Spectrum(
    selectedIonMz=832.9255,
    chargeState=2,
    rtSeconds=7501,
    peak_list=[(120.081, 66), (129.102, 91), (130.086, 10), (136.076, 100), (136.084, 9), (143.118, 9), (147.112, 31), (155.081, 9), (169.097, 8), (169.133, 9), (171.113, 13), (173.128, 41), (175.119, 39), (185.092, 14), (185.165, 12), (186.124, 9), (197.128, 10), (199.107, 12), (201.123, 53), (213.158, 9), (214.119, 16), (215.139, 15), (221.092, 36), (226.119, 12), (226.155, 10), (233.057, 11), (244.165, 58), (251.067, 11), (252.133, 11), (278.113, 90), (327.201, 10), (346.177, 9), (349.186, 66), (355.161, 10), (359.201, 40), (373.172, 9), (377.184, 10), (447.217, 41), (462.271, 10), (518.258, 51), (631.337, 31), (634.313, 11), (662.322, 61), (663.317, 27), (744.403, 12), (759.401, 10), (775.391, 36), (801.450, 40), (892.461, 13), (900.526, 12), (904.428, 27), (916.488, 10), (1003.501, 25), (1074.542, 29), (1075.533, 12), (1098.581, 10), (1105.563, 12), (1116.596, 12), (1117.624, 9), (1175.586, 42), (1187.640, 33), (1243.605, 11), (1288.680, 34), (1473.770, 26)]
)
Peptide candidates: {"YGGVLTASDGLLAGNEK": "very strong"}
Modifications: none | Formula: C72H117N19O26 | Precursor mass error: -3.2 ppm | Matched intensity: 47% | Observed mass: 1663.836 Da
Peak annotations: 129.10 -> y1-H2O+, 130.09 -> y1-NH3+, 136.08 -> immonium Y, 147.11 -> y1+, 214.12 -> int GGV, 221.09 -> b2+, 278.11 -> b3+, 327.20 -> int GGVL, 349.19 -> a4+, 373.17 -> y3-NH3+, 377.18 -> b4+, 447.22 -> y4+, 518.26 -> y5+, 631.34 -> y6+, 801.45 -> y8+, 916.49 -> y9+, 1003.50 -> y10+, 1074.54 -> y11+, 1175.59 -> y12+, 1288.68 -> y13+

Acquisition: Sample origin: Homo sapiens. The fragments were produced by HCD.